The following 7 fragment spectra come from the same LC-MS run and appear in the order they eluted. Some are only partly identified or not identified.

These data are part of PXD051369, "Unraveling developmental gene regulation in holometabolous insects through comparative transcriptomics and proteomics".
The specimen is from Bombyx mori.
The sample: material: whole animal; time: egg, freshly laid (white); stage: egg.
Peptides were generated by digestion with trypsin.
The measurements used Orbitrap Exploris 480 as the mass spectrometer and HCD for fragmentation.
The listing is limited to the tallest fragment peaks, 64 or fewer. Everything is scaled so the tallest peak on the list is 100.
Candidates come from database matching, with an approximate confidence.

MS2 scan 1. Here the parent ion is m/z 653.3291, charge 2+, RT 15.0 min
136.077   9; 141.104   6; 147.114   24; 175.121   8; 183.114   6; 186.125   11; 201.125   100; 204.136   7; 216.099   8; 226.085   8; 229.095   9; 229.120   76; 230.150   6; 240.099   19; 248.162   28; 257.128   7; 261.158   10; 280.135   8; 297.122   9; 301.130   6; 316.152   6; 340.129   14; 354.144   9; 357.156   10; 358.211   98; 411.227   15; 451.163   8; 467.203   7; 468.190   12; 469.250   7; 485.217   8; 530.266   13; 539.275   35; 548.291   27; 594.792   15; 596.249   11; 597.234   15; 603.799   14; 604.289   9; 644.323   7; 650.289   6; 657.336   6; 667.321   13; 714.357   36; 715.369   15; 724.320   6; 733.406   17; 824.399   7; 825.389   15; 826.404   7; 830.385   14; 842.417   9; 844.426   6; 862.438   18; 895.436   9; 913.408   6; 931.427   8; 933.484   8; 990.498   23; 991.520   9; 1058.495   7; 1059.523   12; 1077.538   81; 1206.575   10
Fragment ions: y1 +K = 147.114 | y2 +T = 248.162 | y3 +Y = 411.227 | y4 +H = 548.291 | y5 +K(cam) = 733.406 | y6 +E = 862.438 | y7 +A = 933.484 | y8 +G = 990.498 | y9 +S = 1077.538 | y9++ = 539.275 | y10 +E = 1206.575 | y10++ = 603.799 | b2 +VE = 229.120 | b3 +S = 316.152 | b8 = 895.436 | b9 +Y = 1058.495 | y2-H2O = 230.150 | y6-H2O = 844.426 | y9-H2O = 1059.523 | y10-H2O++ = 594.792 | a2 = 201.125 | p-H2O++ = 644.323 | int. SGA = 216.099 | int. HY = 301.130 | imm. Y = 136.077
Candidate peptides: {"VESGAEK(cam)HYTK": "75%", "anything else": "25%"}

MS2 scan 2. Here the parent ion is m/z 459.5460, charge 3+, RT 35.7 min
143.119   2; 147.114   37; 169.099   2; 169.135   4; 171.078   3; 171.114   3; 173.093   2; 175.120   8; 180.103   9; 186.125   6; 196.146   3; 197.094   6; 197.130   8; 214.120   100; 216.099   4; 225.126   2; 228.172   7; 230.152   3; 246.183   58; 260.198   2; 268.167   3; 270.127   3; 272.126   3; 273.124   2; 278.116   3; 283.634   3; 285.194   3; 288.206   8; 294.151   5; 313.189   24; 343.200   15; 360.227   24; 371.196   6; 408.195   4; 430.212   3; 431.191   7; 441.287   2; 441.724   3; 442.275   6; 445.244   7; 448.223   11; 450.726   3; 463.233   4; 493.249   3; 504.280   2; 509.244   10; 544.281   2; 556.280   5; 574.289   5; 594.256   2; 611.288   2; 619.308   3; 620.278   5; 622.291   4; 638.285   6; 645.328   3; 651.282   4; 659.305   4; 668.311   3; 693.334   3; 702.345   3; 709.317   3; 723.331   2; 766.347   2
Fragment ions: y1 +K = 147.114 | y2 +M(ox) = 294.151 | y3 +N = 408.195 | y4 +T = 509.244 | y5 +E = 638.285 | y7 +GA = 766.347 | b1 +(ac)-K = 171.114 | b3 +YN = 448.223 | b4 +Y = 611.288 | b5 +G = 668.311 | y2-CH4SO = 230.152 | y4-CH4SO = 445.244 | y5-CH4SO = 574.289 | y5-H2O = 620.278 | y6-CH4SO = 645.328 | y7-CH4SO = 702.345 | b3-H2O = 430.212 | b3-NH3++ = 216.099 | b4-NH3 = 594.256 | b5-NH3 = 651.282 | a1 = 143.119
Candidate peptides: {"(ac)-KYNYGAETNM(ox)K": "85%", "anything else": "15%"}
Explained intensity: 25%
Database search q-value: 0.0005
Order not shown by the fragments: Y2-N3

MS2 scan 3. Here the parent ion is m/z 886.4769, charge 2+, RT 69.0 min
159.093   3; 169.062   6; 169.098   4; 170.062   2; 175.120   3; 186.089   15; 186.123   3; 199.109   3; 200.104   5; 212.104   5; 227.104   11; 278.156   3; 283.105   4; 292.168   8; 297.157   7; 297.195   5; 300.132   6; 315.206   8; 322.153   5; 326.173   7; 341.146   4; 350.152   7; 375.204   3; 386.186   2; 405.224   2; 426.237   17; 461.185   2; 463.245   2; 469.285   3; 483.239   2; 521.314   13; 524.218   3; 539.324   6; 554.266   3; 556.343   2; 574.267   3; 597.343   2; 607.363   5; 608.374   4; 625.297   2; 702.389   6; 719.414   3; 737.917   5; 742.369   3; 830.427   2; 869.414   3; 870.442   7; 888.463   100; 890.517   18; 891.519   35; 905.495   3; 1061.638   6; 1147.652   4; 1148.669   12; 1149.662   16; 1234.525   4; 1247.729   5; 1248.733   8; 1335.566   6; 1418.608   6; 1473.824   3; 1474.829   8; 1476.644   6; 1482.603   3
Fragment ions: y4 = 607.363 | y7 +PSV = 890.517 | y10 +SGI = 1147.652 | b2 +GQ = 186.089 | b3 +N = 300.132 | b6 +PEV = 625.297 | b2-NH3 = 169.062 | b3-NH3 = 283.105
Candidate peptides: {"GQNPEVSGIPSVK(cam)QFK": "35%", "anything else": "65%"}

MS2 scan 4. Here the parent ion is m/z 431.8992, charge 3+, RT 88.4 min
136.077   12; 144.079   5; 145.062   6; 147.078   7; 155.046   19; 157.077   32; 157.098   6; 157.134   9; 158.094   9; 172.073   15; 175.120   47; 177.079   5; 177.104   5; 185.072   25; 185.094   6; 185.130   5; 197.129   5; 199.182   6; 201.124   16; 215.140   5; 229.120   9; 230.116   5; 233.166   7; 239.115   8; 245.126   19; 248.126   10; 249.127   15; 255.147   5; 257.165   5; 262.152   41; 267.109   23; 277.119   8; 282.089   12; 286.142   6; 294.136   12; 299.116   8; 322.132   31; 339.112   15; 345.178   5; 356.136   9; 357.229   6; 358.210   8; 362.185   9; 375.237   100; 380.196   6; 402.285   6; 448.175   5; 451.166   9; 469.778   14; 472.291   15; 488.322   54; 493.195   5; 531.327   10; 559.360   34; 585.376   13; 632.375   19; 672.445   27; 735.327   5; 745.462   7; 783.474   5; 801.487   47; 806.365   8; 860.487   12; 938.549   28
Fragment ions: y1 +R = 175.120 | y3 +VK = 402.285 | y4 +E = 531.327 | y5 +T = 632.375 | y6 +L = 745.462 | y7 +D = 860.487 | y1-NH3 = 158.094 | y4-H2O++ = 257.165 | b2-H2O = 155.046 | a2 = 145.062
Candidate peptides: {"DGFLDLTEVKR selected as M+1": "85%", "anything else": "15%"}
Explained intensity: 15%
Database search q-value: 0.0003
Order not shown by the fragments: D1-L4, V9-K10

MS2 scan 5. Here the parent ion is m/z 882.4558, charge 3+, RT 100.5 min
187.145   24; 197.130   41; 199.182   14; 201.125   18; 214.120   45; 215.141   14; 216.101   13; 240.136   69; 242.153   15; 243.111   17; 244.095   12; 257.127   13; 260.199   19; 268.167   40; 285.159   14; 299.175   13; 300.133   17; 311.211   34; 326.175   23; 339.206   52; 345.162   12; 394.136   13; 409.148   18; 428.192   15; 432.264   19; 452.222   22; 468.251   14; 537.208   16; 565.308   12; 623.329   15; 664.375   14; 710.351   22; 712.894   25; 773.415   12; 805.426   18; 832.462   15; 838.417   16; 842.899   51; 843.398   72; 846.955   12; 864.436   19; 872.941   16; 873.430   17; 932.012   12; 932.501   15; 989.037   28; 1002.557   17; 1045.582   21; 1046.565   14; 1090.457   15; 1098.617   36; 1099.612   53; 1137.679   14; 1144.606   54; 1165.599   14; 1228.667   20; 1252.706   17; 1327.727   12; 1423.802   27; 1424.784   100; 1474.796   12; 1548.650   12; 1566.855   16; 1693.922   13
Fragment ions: y4 = 468.251 | y7 +HSL = 805.426 | y10 +PEI = 1144.606 | y13 +TTK = 1474.796 | y14++ +A = 773.415 | y15++ +F = 846.955 | y17++ +AV = 932.012 | y18++ +N = 989.037 | y19++ +I = 1045.582 | b3 +QGN = 300.133 | b4 +Q = 428.192 | b16++ = 864.436 | y6-NH3++ = 326.175
Candidate peptides: {"QGNQQINAVFATTKPEIHSLSFSK": "90%"}
Explained intensity: 17%
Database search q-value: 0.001
Termini: one end was not made by the enzyme
Order not shown by the fragments: Q1-N3, A8-V9, T12-K14, P15-E16, H18-L20, S21-K24

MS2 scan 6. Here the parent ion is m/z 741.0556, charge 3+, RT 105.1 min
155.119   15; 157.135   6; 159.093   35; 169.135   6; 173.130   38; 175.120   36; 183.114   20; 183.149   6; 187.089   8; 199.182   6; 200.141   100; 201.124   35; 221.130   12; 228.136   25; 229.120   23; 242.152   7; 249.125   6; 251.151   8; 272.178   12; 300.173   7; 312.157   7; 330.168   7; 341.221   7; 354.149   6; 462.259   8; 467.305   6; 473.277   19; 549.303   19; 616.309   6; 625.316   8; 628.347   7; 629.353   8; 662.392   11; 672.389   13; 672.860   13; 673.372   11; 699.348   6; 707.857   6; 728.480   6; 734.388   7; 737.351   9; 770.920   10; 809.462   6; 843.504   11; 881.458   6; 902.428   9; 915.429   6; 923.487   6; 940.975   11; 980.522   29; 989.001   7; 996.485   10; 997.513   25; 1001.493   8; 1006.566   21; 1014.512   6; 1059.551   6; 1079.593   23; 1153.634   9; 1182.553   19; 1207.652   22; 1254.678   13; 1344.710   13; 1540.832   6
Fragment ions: y1 +R = 175.120 | y5 = 549.303 | y6 +I = 662.392 | y7 +F = 809.462 | y8++ +N = 462.259 | y9 +G = 980.522 | y10 +V = 1079.593 | y11 +Q = 1207.652 | y12 +H = 1344.710 | y12++ = 672.860 | y14 +PV = 1540.832 | y14++ = 770.920 | y17++ +D(-h2o)NE = 940.975 | y18++ +L = 997.513 | b2 +NL = 228.136 | b3 +L = 341.221 | b9 = 1014.512 | y18-NH3++ = 989.001 | a2 = 200.141 | int. IS-CO = 173.130 | int. IS-H2O = 183.114 | int. IS = 201.124
Candidate peptides: {"NLLD(-h2o)NEPVHQVGNFISSSLR": "60%", "NLLDNE(-h2o)PVHQVGNFISSSLR": "25%"}
The fragments leave the site open.

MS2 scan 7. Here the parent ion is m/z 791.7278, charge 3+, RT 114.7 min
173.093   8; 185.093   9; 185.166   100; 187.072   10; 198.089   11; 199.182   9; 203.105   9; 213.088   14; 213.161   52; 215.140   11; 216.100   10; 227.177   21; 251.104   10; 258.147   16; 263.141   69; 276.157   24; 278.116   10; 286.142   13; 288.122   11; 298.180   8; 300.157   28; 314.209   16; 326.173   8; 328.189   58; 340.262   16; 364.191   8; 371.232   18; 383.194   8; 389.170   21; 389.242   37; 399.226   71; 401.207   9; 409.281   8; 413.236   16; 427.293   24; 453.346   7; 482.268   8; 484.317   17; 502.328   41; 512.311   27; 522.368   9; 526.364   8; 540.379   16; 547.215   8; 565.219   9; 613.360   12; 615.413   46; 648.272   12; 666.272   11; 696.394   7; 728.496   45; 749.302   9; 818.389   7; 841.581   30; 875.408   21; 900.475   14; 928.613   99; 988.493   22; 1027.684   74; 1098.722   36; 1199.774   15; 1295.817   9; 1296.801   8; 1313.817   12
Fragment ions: y2 +PF = 263.141 | y3 +T = 364.191 | b7 = 648.272 | b9 +VA = 818.389 | b10 +G = 875.408 | b11 +L = 988.493
Candidate peptides: {"AVGHD(-h2o)GEVAGLPDIYSWFITPF": "25%", "AVGHDGE(-h2o)VAGLPDIYSWFITPF": "10%", "anything else": "65%"}
The fragments leave the site open.